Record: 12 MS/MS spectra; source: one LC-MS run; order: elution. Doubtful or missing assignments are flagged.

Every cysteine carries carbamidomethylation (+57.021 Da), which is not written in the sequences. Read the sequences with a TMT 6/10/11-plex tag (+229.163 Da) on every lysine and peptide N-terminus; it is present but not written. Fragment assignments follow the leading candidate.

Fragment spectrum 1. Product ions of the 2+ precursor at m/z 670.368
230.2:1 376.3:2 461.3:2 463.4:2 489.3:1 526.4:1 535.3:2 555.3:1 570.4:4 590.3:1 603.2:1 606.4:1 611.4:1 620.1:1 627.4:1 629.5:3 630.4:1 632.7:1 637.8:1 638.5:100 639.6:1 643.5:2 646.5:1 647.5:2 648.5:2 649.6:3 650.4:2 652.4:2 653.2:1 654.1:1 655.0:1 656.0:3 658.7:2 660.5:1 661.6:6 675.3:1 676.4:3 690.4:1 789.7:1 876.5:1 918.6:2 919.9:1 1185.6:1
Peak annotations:
661.6 → precursor-H2O^2
Assignment: SM[Oxidation]GENLSK
Confidence in the match: probable
Runners-up: n/a
PTMs: oxidation on M2 | Precursor neutral mass: 1338.721 Da | Order taken from the database: S1-K8

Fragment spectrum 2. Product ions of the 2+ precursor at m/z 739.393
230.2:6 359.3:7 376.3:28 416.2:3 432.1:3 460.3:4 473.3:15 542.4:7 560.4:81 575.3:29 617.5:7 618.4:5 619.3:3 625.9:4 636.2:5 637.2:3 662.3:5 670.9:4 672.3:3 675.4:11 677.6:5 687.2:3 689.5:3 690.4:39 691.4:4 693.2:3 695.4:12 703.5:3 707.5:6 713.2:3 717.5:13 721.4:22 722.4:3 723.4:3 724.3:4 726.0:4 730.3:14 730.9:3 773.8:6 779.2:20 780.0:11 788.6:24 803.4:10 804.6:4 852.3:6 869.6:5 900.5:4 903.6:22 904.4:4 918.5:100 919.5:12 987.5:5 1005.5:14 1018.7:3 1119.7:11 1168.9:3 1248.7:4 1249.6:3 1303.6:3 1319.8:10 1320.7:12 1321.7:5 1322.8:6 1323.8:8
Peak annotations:
376.3 → y1 +K
473.3 → y2 +P
560.4 → y3 +S
675.4 → y4 +D
788.6 → y5 +I
903.6 → y6 +D
1018.7 → y7 +D
1119.7 → y8 +T
460.3 → b2 +ET
575.3 → b3 +D
690.4 → b4 +D
803.4 → b5 +I
918.5 → b6 +D
1005.5 → b7 +S
542.4 → y3-H2O
672.3 → b4-H2O
900.5 → b6-H2O
987.5 → b7-H2O
730.3 → precursor-H2O^2
691.4 → b4 isotope
804.6 → b5 isotope
904.4 → y6 isotope
919.5 → b6 isotope
Assignment: ETDDIDSPK
Confidence in the match: secure
Runners-up: n/a
PTMs: only the fixed ones | Precursor neutral mass: 1476.771 Da | Order taken from the database: none

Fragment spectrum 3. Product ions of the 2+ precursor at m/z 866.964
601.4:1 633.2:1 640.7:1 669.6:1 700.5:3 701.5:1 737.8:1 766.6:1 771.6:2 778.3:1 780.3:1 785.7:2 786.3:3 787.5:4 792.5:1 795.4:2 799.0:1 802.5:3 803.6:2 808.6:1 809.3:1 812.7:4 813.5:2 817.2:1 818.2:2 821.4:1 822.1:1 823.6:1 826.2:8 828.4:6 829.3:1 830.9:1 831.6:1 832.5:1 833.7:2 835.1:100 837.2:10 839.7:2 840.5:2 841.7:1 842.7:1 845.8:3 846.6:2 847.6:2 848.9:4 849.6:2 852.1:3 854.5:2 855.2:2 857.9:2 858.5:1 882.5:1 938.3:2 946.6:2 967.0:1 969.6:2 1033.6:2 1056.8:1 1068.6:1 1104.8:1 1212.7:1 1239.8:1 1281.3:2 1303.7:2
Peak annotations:
849.6 → y7
1033.6 → y9 +SP
700.5 → b5
787.5 → b6 +S
701.5 → b5 isotope
Assignment: TVGNVSPTAQM[Oxidation]VQR
Confidence in the match: probable
Runners-up: n/a
PTMs: oxidation on M11 | Precursor neutral mass: 1731.913 Da | Order taken from the database: T1-V5, T8-R14

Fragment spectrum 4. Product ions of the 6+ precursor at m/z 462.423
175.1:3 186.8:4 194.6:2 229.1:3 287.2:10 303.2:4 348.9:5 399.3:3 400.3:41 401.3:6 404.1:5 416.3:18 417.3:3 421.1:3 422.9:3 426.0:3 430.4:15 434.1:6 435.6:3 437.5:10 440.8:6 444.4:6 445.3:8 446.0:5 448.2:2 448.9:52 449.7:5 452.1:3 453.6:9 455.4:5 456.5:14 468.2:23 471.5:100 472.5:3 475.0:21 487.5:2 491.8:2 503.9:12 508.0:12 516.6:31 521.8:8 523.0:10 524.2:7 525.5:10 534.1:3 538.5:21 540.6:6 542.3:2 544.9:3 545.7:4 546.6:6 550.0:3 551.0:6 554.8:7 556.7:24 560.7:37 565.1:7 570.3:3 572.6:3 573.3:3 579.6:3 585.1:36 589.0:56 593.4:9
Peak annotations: none made
Assignment: unidentified
Precursor neutral mass: 2768.494 Da

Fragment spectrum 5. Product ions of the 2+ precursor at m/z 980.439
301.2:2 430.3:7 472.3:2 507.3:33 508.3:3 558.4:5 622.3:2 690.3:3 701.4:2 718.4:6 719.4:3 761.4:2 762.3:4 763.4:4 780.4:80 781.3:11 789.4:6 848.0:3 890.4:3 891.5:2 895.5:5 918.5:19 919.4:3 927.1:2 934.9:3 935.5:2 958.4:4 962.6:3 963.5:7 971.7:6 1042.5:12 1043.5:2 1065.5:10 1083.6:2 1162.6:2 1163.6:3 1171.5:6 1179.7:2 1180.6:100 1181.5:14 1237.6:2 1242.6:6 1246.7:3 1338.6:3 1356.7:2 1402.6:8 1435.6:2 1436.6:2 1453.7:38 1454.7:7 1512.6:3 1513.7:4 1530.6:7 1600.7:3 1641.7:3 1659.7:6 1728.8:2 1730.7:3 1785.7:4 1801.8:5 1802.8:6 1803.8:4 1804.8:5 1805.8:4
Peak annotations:
507.3 → y4
622.3 → y5 +D
780.4 → y7 +GT
895.5 → y8 +D
1042.5 → y9 +F
1171.5 → y10 +E
1242.6 → y11 +A
1402.6 → y12 +C
1530.6 → y13 +Q
1659.7 → y14 +E
301.2 → b1 +A
430.3 → b2 +E
558.4 → b3 +Q
718.4 → b4 +C
789.4 → b5 +A
918.5 → b6 +E
1065.5 → b7 +F
1180.6 → b8 +D
1237.6 → b9 +G
1338.6 → b10 +T
1453.7 → b11 +D
1600.7 → b12 +F
1728.8 → b13 +Q
1785.7 → b14 +G
762.3 → y7-H2O
763.4 → y7-NH3
1512.6 → y13-H2O
1513.7 → y13-NH3
1641.7 → y14-H2O
701.4 → b4-NH3
1162.6 → b8-H2O
1163.6 → b8-NH3
1435.6 → b11-H2O
690.3 → a4
761.4 → a5
890.4 → a6
971.7 → precursor-H2O^2
508.3 → y4 isotope
719.4 → b4 isotope
781.3 → y7 isotope
919.4 → b6 isotope
1043.5 → y9 isotope
1181.5 → b8 isotope
1454.7 → b11 isotope
Assignment: AEQCAEFDGTDFQGR
Confidence in the match: secure
Runners-up: n/a
PTMs: only the fixed ones | Precursor neutral mass: 1958.863 Da | Order taken from the database: none

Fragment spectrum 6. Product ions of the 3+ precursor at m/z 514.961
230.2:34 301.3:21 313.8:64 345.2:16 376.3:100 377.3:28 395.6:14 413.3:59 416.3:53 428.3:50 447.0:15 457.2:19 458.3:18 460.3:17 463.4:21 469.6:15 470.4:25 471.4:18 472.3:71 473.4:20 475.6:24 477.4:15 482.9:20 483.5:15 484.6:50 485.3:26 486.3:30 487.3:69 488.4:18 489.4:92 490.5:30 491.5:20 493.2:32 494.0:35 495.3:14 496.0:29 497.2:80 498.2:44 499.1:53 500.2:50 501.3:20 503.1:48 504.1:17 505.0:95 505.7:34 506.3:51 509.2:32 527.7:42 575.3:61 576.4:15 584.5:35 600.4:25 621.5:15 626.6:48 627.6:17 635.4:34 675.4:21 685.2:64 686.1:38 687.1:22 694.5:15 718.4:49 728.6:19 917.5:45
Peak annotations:
376.3 → y1 +K
489.4 → y2 +I
626.6 → y3 +H
413.3 → y5^2 +AQ
472.3 → b2 +LE
718.4 → b4 +MD
917.5 → b6 +AQ
527.7 → b7^2 +H
584.5 → b8^2 +I
575.3 → a3
509.2 → precursor-H2O^3
377.3 → y1 isotope
473.4 → b2 isotope
490.5 → y2 isotope
627.6 → y3 isotope
Assignment: LEMDAQHIK
Confidence in the match: secure
Runners-up: n/a
PTMs: only the fixed ones | Precursor neutral mass: 1541.861 Da | Order taken from the database: L1-E2, M3-D4, A5-Q6

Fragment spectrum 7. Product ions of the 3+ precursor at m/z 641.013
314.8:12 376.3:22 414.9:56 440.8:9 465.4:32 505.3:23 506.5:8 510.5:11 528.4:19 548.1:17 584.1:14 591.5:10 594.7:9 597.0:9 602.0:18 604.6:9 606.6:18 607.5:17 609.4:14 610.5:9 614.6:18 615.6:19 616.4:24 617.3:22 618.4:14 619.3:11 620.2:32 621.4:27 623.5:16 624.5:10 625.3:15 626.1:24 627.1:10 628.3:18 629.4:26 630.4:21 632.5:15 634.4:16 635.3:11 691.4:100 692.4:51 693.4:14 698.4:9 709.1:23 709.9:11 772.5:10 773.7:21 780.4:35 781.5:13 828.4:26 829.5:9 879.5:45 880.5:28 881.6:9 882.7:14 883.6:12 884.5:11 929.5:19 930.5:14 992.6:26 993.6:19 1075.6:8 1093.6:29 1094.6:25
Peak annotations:
376.3 → y1 +K
505.3 → y2 +E
634.4 → y3 +E
691.4 → y4 +G
828.4 → y5 +H
414.9 → y5^2
929.5 → y6 +T
465.4 → y6^2
780.4 → b4
879.5 → b5 +V
992.6 → b6 +I
1093.6 → b7 +T
709.1 → b10^2 +HGE
773.7 → b11^2 +E
1075.6 → b7-H2O
692.4 → y4 isotope
781.5 → b4 isotope
829.5 → y5 isotope
880.5 → b5 isotope
930.5 → y6 isotope
993.6 → b6 isotope
1094.6 → b7 isotope
Assignment: NLCYVITHGEEK
Confidence in the match: secure
Runners-up: n/a
PTMs: only the fixed ones | Precursor neutral mass: 1920.017 Da | Order taken from the database: N1-Y4

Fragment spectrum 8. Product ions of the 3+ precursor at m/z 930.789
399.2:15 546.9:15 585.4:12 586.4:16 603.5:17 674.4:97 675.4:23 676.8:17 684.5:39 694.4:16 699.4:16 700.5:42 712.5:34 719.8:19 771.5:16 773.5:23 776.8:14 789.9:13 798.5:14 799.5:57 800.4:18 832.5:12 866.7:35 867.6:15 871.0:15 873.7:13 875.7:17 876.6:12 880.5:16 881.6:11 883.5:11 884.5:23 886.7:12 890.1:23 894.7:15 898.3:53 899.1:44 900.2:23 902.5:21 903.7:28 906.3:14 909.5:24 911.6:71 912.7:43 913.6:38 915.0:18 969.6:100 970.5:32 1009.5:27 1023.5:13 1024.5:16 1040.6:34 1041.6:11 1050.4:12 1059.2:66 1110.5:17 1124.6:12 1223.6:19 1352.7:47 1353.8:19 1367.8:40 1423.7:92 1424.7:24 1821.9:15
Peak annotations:
674.4 → y6
773.5 → y7 +V
969.6 → y9 +PV
1040.6 → y10 +A
585.4 → y11^2 +E
1367.8 → y13 +PT
684.5 → y13^2
719.8 → y14^2 +A
880.5 → b6
1110.5 → b8 +ET
1352.7 → b10 +LE
1423.7 → b11 +A
712.5 → b11^2
1821.9 → b15
911.6 → b15^2
1059.2 → b18^2 +PVV
1023.5 → y10-NH3
902.5 → b15-H2O^2
1009.5 → b7 or b17^2
1223.6 → b9 or y23^2
675.4 → y6 isotope
881.6 → b6 isotope
970.5 → y9 isotope
1041.6 → y10 isotope
1353.8 → b10 isotope
1424.7 → b11 isotope
Assignment: DETASM[Oxidation]ETLEAPTEAPVVPTDVSR
Confidence in the match: probable
Runners-up: n/a
PTMs: oxidation on M6 | Precursor neutral mass: 2789.345 Da | Order taken from the database: D1-M6, E7-T8, L9-E10, P12-T13, P16-V17, P19-R24

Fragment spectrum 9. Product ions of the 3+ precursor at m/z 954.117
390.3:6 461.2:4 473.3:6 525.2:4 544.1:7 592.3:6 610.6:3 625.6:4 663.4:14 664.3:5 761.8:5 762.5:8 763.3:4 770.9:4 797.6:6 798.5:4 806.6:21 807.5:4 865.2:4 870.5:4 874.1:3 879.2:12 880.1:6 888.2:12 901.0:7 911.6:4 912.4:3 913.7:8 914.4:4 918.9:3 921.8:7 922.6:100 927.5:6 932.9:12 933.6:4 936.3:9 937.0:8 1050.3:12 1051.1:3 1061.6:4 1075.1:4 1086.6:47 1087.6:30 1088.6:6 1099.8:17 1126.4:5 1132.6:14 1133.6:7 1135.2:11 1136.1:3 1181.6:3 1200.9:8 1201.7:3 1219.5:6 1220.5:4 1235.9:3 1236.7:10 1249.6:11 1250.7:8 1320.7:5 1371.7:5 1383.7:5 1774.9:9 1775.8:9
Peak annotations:
390.3 → y3 +SQR
461.2 → y4 +A
592.3 → y5 +M
663.4 → y6 +A
762.5 → y7 +V
1086.6 → y10 +PNL
1249.6 → y11 +Y
1320.7 → y12 +A
865.2 → y16^2
1061.6 → b8
1132.6 → b9 +A
1219.5 → b10 +S
770.9 → b13^2 +SSM[Oxidation]
806.6 → b14^2 +A
1774.9 → b15 +Y
888.2 → b15^2
936.3 → b16^2 +P
1050.3 → b18^2 +NL
1099.8 → b19^2 +V
1135.2 → b20^2 +A
1201.7 → b10-H2O
761.8 → b13-H2O^2
879.2 → b15-H2O^2
927.5 → b16-H2O^2
664.3 → y6 isotope
763.3 → y7 isotope
1087.6 → y10 isotope
1133.6 → b9 isotope
1220.5 → b10 isotope
1250.7 → y11 isotope
1775.8 → b15 isotope
Assignment: TNSAENNTASSSM[Oxidation]AYPNLVAMASQR
Confidence in the match: probable
Runners-up: n/a
PTMs: oxidation on M13 | Precursor neutral mass: 2859.329 Da | Order taken from the database: T1-T8, S11-M13, N17-L18, S23-R25

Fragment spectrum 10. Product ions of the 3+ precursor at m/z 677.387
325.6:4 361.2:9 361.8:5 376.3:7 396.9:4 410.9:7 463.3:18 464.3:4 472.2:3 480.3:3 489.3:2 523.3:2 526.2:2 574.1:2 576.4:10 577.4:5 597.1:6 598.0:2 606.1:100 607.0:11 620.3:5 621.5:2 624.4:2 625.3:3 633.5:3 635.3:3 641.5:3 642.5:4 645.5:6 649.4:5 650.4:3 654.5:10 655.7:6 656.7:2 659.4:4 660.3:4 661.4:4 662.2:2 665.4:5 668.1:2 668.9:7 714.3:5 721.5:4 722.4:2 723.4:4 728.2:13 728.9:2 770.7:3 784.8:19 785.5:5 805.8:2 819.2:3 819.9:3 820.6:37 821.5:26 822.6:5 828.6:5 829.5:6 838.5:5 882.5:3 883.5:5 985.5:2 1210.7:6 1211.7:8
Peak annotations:
376.3 → y1 +K
463.3 → y2 +S
576.4 → y3 +I
838.5 → y5 +DF
985.5 → y6 +M[Oxidation]
1210.7 → y8 +PQ
606.1 → y8^2
480.3 → b2 +IH
721.5 → b5 +VAA
361.2 → b5^2
820.6 → b6 +V
654.5 → b10^2
728.2 → b11^2 +F
784.8 → b12^2 +I
464.3 → y2 isotope
577.4 → y3 isotope
722.4 → b5 isotope
Assignment: IHVAAVPQM[Oxidation]DFISK
Confidence in the match: secure
Runners-up: n/a
PTMs: oxidation on M9 | Precursor neutral mass: 2029.139 Da | Order taken from the database: I1-H2, V3-A5, P7-Q8

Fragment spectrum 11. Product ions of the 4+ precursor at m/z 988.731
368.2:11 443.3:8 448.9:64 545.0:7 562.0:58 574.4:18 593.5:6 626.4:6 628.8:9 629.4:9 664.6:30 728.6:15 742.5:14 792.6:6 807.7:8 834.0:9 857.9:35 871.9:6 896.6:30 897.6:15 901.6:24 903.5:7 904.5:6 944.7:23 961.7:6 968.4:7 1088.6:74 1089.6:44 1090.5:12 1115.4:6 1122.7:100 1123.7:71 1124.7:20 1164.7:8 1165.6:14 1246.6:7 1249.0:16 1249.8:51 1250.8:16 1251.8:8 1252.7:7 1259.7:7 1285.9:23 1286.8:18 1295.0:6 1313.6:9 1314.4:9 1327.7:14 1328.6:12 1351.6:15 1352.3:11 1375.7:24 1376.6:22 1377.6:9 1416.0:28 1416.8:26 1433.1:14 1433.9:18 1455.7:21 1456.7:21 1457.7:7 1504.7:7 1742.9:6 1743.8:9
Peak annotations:
574.4 → y3 +PTK
896.6 → y6 +PPQ
448.9 → y6^2
1122.7 → y8 +PE
562.0 → y8^2
626.4 → y9^2 +E
1249.0 → y20^2
1313.6 → y21^2 +Q
1433.1 → y24^2 +PAA
903.5 → b7
1088.6 → b9 +GQ
545.0 → b9^2
1327.7 → b12 +PAA
664.6 → b12^2
1455.7 → b13 +Q
728.6 → b13^2
1295.0 → b23^2
1351.6 → b24^2 +L
1416.0 → b25^2 +E
1285.9 → b23-H2O^2
897.6 → y6 isotope
1089.6 → b9 isotope
1123.7 → y8 isotope
1328.6 → b12 isotope
1456.7 → b13 isotope
Assignment: SSEGPSEGQPAAQPEM[Oxidation]ESELETALEPEPPQPTK
Confidence in the match: probable
Runners-up: n/a
PTMs: oxidation on M16 | Precursor neutral mass: 3950.895 Da | Order taken from the database: S1-E7, G8-Q9, P10-A12, P14-A23, P26-E27, P28-Q30, P31-K33

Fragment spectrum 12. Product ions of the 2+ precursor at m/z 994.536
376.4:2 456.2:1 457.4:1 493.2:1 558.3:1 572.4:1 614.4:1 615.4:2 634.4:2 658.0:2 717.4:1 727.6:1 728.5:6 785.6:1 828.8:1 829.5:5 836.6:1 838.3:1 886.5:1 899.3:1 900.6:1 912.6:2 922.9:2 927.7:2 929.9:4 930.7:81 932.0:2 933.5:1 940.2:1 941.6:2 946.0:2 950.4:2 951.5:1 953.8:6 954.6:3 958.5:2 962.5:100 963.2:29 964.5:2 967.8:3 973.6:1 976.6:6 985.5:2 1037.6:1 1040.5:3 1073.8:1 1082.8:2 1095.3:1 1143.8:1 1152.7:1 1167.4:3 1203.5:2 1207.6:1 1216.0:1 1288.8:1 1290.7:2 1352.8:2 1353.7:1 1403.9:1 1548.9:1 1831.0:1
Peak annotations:
1352.8 → b11
1353.7 → b11 isotope
Assignment: AGYLM[Oxidation]GLNSAEM[Oxidation]LK
Confidence in the match: probable
Runners-up: n/a
PTMs: oxidation on M5 and oxidation on M12 | Precursor neutral mass: 1987.057 Da | Order taken from the database: A1-E11, M12-K14

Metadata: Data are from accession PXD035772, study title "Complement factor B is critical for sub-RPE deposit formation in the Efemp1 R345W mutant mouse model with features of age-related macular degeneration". organism=Mus musculus. The peptides result from digestion with trypsin. Fragmentation: CID; instrument: Orbitrap Fusion Lumos. Fragments were measured at unit resolution, so match them within 0.5 m/z.